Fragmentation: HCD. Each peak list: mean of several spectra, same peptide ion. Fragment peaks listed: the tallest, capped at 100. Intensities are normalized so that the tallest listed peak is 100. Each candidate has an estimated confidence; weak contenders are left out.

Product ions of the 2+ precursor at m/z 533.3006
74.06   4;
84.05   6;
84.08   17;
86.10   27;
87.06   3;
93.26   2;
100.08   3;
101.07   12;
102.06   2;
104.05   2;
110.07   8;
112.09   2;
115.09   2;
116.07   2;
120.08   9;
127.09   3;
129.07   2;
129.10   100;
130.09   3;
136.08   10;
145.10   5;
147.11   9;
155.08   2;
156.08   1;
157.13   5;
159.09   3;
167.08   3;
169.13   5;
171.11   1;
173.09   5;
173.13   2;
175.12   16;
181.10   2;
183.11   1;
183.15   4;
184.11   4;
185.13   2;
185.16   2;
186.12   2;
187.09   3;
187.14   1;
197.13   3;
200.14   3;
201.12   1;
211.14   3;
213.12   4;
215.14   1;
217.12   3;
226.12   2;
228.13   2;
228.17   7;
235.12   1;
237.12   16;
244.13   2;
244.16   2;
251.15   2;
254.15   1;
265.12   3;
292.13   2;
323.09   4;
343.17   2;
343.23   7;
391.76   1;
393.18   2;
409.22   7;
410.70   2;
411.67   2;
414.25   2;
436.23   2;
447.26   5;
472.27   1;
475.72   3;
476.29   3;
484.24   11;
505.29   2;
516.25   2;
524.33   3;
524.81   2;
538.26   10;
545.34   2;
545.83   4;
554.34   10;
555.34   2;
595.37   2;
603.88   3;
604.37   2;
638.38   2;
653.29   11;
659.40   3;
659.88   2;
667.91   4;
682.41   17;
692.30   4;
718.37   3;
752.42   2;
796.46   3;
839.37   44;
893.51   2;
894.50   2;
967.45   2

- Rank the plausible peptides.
  ATPNPLEPVK
How sure: 99%
Could also be: -

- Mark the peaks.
  74.06 [imm(T)], 84.05 [imm(E-18)], 84.08 [imm(K-17)], 86.10 [imm(L/I)], 87.06 [imm(N)], 102.06 [imm(E)], 129.10 [y1-18], 130.09 [y1-17], 145.10 [a2], 147.11 [y1], 155.08 [b2-18], 173.09 [b2], 228.17 [y2-18], 343.23 [y3], 447.26 [y8^2], 472.27 [y4], 682.41 [y6], 796.46 [y7], 893.51 [y8]